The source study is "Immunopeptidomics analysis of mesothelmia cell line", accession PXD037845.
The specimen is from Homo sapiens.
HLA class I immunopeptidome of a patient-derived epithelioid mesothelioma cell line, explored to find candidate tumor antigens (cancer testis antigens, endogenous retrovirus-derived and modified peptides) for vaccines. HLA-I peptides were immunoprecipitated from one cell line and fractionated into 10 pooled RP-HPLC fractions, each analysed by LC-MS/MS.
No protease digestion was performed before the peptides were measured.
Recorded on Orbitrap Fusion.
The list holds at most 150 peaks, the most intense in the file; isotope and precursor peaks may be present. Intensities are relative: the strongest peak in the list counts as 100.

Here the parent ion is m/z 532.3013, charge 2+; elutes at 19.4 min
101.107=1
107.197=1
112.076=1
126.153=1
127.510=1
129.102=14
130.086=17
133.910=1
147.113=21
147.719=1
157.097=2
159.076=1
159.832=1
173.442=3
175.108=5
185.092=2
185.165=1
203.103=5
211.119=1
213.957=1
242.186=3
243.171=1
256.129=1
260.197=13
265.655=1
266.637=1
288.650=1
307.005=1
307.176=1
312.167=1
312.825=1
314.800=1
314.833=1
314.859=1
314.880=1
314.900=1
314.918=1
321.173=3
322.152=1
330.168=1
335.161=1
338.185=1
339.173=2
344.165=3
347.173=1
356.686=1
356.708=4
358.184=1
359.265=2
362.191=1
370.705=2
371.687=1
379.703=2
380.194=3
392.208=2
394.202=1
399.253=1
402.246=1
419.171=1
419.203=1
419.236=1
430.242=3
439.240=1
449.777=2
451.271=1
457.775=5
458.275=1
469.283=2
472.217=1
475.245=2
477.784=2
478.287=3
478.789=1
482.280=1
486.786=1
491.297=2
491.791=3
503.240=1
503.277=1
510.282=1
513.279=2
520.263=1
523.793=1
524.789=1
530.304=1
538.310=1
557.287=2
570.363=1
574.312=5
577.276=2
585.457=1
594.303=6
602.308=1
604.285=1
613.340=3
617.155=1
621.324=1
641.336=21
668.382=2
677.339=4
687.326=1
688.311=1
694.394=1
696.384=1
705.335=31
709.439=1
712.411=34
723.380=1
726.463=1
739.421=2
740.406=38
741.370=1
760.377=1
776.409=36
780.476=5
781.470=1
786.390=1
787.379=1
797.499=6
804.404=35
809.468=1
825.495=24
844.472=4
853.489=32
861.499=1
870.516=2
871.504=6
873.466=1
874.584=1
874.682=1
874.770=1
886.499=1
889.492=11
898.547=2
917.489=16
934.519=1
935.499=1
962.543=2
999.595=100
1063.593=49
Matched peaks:
m/z 101.11: immonium K
m/z 129.10: y1-H2O
m/z 130.09: y1-NH3
m/z 147.11: y1
m/z 175.11: a2
m/z 185.09: b2-H2O
m/z 203.10: b2
m/z 242.19: y2-H2O
m/z 243.17: y2-NH3
m/z 256.13: b3-H2O
m/z 260.20: y2
m/z 344.17: b6-H2O++
m/z 359.27: y3
m/z 402.25: a4
m/z 430.24: b4
m/z 503.24: int(ARM(+15.99)Q)
m/z 513.28: b5-CH4SO
m/z 570.36: y5-CH4SO
m/z 577.28: b5
m/z 641.34: b6-CH4SO
m/z 677.34: a6
m/z 687.33: b6-H2O
m/z 688.31: b6-NH3
m/z 705.34: b6
m/z 726.46: y6-CH4SO
m/z 740.41: b7-CH4SO
m/z 776.41: a7
m/z 786.39: b7-H2O
m/z 787.38: b7-NH3
m/z 797.50: y7-CH4SO
m/z 804.40: b7
m/z 844.47: y7-NH3
m/z 853.49: b8-CH4SO
m/z 861.50: y7
m/z 889.49: a8
m/z 898.55: y8-CH4SO
m/z 917.49: b8
m/z 962.54: y8
m/z 1063.59: p
Peptide call: TTARM(+15.99)QVLK
Confidence in the match: 0.99
Mods: oxidation on M5
Elemental formula: C44H82N14O14S
Calculated monoisotopic mass: 1062.5856 Da
Mass error: +2.3 ppm
Explained intensity: 58%
Backbone bonds with an ion: 7 of 8
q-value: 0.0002
Organism: Homo sapiens
Observed mass: 1062.588 Da
Residues the ladder does not order: A3-R4